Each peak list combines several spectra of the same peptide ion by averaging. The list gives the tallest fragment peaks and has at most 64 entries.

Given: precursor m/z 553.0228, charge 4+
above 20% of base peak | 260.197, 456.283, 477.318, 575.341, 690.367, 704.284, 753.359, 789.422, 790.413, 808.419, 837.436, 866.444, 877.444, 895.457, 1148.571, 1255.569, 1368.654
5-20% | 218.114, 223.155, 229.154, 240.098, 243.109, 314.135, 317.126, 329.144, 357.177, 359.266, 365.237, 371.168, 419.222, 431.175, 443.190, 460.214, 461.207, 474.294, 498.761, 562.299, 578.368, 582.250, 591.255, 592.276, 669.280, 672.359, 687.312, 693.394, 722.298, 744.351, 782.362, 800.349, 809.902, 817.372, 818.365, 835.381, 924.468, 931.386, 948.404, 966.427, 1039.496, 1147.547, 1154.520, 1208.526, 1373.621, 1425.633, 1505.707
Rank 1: M[+15.9949]SDKIIHLTDDSFDTDVLK
Match confidence: 99%
Molecular formula: C95H153N23O35S | Taxon: Escherichia coli | Order not fixed by the main ion series: M1-K4, L18-K19
Fragment ions: 260.197 y2, 359.266 y3, 419.222 y7²⁺, 431.175 int. DTDV, 456.283 y4-H2O, 474.294 y4, 477.318 int. IIHL, 575.341 y5, 672.359 y6-H2O, 690.367 y6, 744.351 y13-H2O²⁺, 753.359 y13²⁺, 809.902 y14²⁺, 837.436 y7, 866.444 y15²⁺, 924.468 y8, 1039.496 y9, 1154.520 y10, 1255.569 y11, 1368.654 y12, 1505.707 y13

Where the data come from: Organism: Escherichia coli. Which fragmentation method? HCD.